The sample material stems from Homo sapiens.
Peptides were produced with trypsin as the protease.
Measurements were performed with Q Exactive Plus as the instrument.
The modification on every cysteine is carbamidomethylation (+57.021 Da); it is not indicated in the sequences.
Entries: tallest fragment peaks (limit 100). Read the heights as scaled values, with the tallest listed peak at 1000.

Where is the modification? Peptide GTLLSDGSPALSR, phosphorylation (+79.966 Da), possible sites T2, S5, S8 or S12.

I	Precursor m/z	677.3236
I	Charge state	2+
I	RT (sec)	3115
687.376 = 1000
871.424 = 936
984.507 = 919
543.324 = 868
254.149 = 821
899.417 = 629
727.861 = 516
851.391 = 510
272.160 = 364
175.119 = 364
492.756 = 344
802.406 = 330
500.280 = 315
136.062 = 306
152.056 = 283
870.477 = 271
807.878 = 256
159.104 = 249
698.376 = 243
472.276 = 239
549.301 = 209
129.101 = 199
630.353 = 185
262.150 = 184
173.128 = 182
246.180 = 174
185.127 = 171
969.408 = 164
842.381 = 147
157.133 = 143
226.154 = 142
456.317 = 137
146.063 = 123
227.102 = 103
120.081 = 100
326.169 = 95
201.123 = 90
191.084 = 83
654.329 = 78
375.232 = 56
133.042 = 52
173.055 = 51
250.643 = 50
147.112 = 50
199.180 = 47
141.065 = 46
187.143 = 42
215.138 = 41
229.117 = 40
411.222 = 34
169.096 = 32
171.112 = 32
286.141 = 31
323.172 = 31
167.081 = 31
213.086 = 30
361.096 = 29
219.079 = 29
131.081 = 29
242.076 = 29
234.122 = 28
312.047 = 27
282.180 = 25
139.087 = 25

The site that agrees with b3 at 272.160 and y9 at 969.408 is S5 and not T2. A fit to y6 at 630.353, y7 at 687.376 and y8 at 802.406 is obtained with S5 and not with S8. S5 accounts for y5 at 543.324, y7 at 687.376 and y8 at 802.406, which S12 cannot do. S5 bears the modification, and the peptide is GTLLS(+79.97)DGSPALSR.

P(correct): 99%
Assignments: a2 131.081 | b2-18 141.065 | internal AL-28 157.133 | internal PA 169.096 | internal DG 173.055 | internal LS-28 173.128 | y1 175.119 | internal AL 185.127 | internal TL-28 187.143 | internal LS 201.123 | internal TL 215.138 | b3-18 254.149 | y2 262.150 | b3 272.160 | internal PAL 282.180 | y3 375.232 | y10-98^2 492.756 | y5 543.324 | y11-98^2 549.301 | y6 630.353 | y7 687.376 | y8 802.406 | y9-98 871.424 | y9 969.408 | y10-98 984.507